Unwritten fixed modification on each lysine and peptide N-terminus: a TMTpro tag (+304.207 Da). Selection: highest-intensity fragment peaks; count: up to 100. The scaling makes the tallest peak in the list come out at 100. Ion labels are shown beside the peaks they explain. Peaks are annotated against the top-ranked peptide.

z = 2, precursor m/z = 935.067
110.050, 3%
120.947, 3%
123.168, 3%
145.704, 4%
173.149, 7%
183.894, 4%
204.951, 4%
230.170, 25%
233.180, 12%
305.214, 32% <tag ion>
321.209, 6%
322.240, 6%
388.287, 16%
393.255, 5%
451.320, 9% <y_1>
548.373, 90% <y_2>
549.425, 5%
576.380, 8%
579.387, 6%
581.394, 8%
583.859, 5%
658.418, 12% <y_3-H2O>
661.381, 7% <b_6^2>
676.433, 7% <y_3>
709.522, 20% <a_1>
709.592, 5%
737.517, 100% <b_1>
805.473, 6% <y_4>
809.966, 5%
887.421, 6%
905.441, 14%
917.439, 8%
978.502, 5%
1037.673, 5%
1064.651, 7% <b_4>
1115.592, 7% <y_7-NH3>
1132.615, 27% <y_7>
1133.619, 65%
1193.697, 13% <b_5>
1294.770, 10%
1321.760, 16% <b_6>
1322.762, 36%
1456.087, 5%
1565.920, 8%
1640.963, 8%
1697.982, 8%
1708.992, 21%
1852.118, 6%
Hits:
- KPTEEQPK	99%
PTMs: only the fixed ones | Formula: C65[13C]21H144N14[15N]6O24 | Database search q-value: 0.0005 | Protein's organism: Mus musculus | Measured neutral mass: 1868.119 Da | Stretches of unproven order: P2-E4

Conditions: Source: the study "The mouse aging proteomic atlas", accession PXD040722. The specimen is from Mus musculus. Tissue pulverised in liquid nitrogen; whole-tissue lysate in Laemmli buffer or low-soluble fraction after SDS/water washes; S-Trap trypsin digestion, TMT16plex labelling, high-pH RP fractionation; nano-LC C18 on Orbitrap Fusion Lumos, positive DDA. Experimental condition: strain: C57BL/6J; genotype: wild type; mixed in run: ages 6, 15, 24 and 30 months. Digestion: trypsin. Mass spectrometer: Orbitrap Fusion Lumos.